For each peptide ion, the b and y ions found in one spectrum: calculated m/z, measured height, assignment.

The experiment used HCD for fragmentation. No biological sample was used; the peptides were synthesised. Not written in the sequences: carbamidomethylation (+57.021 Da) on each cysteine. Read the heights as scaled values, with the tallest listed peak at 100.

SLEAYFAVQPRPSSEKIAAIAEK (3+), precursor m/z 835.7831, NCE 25
147.113 4 y1
201.123 40 b2
330.166 29 b3
347.193 3 y3
401.203 31 b4
460.277 3 y4
564.266 14 b5
711.335 10 b6
748.925 48 y14++
782.372 9 b7
812.954 37 y15++
862.489 38 y16++
881.440 9 b8
898.007 51 y17++
971.541 100 y18++
1009.499 3 b9
1053.073 55 y19++
1080.078 2 b20++
1088.592 53 y20++
1153.113 53 y21++

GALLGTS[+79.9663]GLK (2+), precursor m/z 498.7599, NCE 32
129.066 11 b2
147.113 45 y1
242.150 95 b3
260.197 16 y2
317.218 17 y3
355.234 6 b4
378.189 10 y7++
470.249 13 y9++
642.286 100 y6
755.370 57 y7
868.454 7 y8

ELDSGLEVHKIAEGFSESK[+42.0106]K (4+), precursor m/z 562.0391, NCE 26
147.113 11 y1
243.134 4 b2
310.666 12 y5++
317.218 3 y2
384.200 3 y6++
404.250 28 y3
501.272 9 y13+++
502.214 2 b5
533.293 25 y4
544.286 14 y14+++
581.981 14 y15+++
600.988 44 y16+++
620.325 51 y5
629.999 59 y17+++
633.340 4 y11++
668.341 100 y18+++
701.870 16 y12++
751.404 16 y13++
815.925 21 y14++
824.415 10 y7
900.978 4 y16++
1024.495 5 y9

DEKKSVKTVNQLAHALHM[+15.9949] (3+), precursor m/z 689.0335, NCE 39
166.053 93 y1
245.077 21 b2
303.112 100 y2
312.650 12 y5++
348.168 7 y6++
373.172 8 b3
408.235 6 b7++
416.196 21 y3
458.759 6 b8++
487.233 27 y4
501.267 17 b4
565.314 9 b10++
588.299 18 b5
624.292 34 y5
629.344 10 b11++
685.886 5 b12++
687.367 20 b6
695.329 34 y6
721.404 15 b13++
739.401 5 y13++
782.917 9 y14++
789.934 10 b14++
808.413 19 y7
815.462 12 b7
825.452 17 b15++
846.964 7 y15++
881.994 8 b16++
950.524 5 b17++
1050.515 12 y9

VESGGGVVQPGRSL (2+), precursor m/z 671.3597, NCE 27
219.134 2 y2
229.118 32 b2
316.150 7 b3
373.172 2 b4
430.193 2 b5
432.257 3 y4
487.215 8 b6
529.309 100 y5
557.304 10 y12++
562.296 2 b12++
586.283 18 b7
605.812 2 b13++
621.826 3 y13++
657.368 45 y6
685.352 11 b8
756.436 45 y7
813.410 13 b9
855.505 6 y8
912.526 8 y9
969.548 9 y10
1026.569 13 y11
1113.601 41 y12
1242.644 2 y13

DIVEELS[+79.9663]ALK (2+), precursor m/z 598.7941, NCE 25
147.113 11 y1
229.118 95 b2
260.197 3 y2
328.187 34 b3
331.234 4 y3
435.204 2 y7++
457.229 11 b4
484.739 54 y8++
498.232 15 y4
541.281 4 y9++
586.272 8 b5
611.316 11 y5
699.356 3 b6
740.359 19 y6
869.402 65 y7
968.470 100 y8

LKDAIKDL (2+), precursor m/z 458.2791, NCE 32
132.102 36 y1
242.186 51 b2
247.129 31 y2
357.213 34 b3
375.224 100 y3
392.732 19 b7++
401.737 77 y7++
428.250 52 b4
488.308 25 y4
541.334 19 b5
559.345 18 y5
669.429 5 b6
674.372 95 y6
784.456 12 b7
802.467 44 y7

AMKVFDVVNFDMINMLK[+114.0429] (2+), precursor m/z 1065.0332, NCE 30
261.156 100 y1
331.180 12 b3
374.240 87 y2
430.248 50 b4
505.280 26 y3
577.317 12 b5
619.323 32 y4
692.344 20 b6
732.407 10 y5
791.412 28 b7
890.480 23 b8
978.475 11 y7
1125.543 13 y8
1239.586 8 y9
1338.654 10 y10
1397.659 9 b12